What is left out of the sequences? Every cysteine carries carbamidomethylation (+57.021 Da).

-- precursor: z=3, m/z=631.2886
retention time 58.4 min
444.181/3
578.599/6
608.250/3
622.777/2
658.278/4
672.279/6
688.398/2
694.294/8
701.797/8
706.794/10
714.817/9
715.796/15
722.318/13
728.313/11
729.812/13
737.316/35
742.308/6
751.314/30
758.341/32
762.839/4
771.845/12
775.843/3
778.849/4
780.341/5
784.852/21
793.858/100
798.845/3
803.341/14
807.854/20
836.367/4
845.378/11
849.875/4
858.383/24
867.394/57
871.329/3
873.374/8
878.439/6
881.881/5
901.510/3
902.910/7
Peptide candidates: no peptide assigned
Measured neutral mass: 1890.844 Da

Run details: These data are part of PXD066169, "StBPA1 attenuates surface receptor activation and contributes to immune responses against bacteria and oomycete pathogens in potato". Sample species: Solanum tuberosum. GST-StBPA incubated with MBP-StBAK1 kinase domain (30°C, 40 min); FASP digestion with DTT/IAM and trypsin; nanoAcquity nanoLC on a C18 column with a 65 min gradient; Q Exactive, data-dependent top-10 MS/MS. Conditions of this sample: material: recombinant protein (GST-StBPA) in vitro kinase reaction; treatment: MBP-StBAK1 kinase domain. The sample was digested using trypsin. Acquisition was done on Q Exactive.